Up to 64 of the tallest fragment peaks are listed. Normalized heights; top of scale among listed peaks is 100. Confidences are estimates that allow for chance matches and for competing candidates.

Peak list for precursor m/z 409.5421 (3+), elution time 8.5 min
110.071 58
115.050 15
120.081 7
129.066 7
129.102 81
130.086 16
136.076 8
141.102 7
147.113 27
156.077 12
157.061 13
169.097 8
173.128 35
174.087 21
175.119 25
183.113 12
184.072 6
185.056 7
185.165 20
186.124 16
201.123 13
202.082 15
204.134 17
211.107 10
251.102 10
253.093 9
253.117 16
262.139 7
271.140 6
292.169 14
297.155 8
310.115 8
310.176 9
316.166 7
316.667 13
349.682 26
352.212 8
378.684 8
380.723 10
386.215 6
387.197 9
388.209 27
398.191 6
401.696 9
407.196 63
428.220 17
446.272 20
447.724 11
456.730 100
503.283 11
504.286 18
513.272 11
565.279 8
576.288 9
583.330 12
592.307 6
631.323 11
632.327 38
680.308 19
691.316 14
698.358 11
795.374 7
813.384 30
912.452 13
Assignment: NTVVDDHK(gg)GK - secure
Formula: C50H83N17O19
Calculated mass: 1225.6051 Da
Explained intensity: 49%
Bonds covered: 7 of 9
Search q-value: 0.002
From protein: Uncharacterized conserved protein (A0A0F7SU80)
Species: Phaffia rhodozyma
Peptide ends: one end was not made by the enzyme
Marked peaks: {"y7++": 456.730, "y1-H2O": 129.102, "y6++": 407.196, "immonium H": 110.071, "y6": 813.384, "y1": 147.113, "y5++": 349.682, "y3": 446.272, "y2": 204.134, "y2-H2O": 186.124, "y1-NH3": 130.086, "y4++": 292.169, "y7": 912.452, "y4": 583.330, "y7-H2O++": 447.724, "y5": 698.358, "b3-H2O": 297.155, "y6-H2O": 795.374, "y6-H2O++": 398.191}

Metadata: Taxonomy: Phaffia rhodozyma. Sample details: strain: CBS 6938; material: cells; time: 12 h culture; extract: K-ε-GG ubiquitin remnant peptide enrichment. Digestion protease: trypsin. The peptide ions were fragmented by HCD; the mass spectrometer was Q Exactive HF-X.